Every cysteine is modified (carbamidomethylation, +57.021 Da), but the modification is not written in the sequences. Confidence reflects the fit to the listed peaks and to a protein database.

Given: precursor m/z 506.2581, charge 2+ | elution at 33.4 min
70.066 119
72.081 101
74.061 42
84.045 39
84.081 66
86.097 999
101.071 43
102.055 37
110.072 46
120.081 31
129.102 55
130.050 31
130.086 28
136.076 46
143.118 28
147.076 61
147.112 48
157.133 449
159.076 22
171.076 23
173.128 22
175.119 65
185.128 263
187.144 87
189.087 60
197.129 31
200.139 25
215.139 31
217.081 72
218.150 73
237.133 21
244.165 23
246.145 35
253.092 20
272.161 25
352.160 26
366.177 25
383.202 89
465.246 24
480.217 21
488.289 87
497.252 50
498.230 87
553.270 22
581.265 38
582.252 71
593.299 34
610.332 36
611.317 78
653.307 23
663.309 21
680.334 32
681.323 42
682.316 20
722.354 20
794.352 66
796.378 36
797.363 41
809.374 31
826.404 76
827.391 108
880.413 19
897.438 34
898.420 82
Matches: {"LASELDHVQ": "99%"}
PTMs: none | Chemical formula: C43H70N12O16 | Calculated monoisotopic mass: 1010.5033 Da | Precursor error: -1.6 ppm | Intensity explained: 67% | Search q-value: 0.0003 | Observed mass: 1010.502 Da | Order taken from the database: none
Peaks accounted for: {"y1": 147.08, "y2": 246.15, "y3": 383.20, "y4": 498.23, "y5": 611.32, "y7": 827.39, "y8": 898.42, "b2": 185.13, "b3": 272.16, "y1-NH3": 130.05, "y3-NH3": 366.18, "y4-H2O": 480.22, "y5-H2O": 593.30, "y6-H2O": 722.35, "y7-H2O": 809.37, "y8-H2O": 880.41, "a2": 157.13, "a3": 244.17, "prec-H2O 2+": 497.25, "int(AS)": 159.08, "int(SE-CO)": 189.09, "int(SE)": 217.08, "int(HV)": 237.13, "int(DH)": 253.09, "int(DHV)": 352.16, "int(LDHV)": 465.25, "immonium V": 72.08, "immonium E-H2O": 84.05, "immonium L/I": 86.10, "immonium Q": 101.07, "immonium E": 102.06, "immonium H": 110.07}

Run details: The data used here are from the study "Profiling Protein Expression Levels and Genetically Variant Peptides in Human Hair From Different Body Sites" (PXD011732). The sample under study is from Homo sapiens. The digesting enzyme was trypsin. For these measurements the instrument was Q Exactive and fragmentation was done by HCD.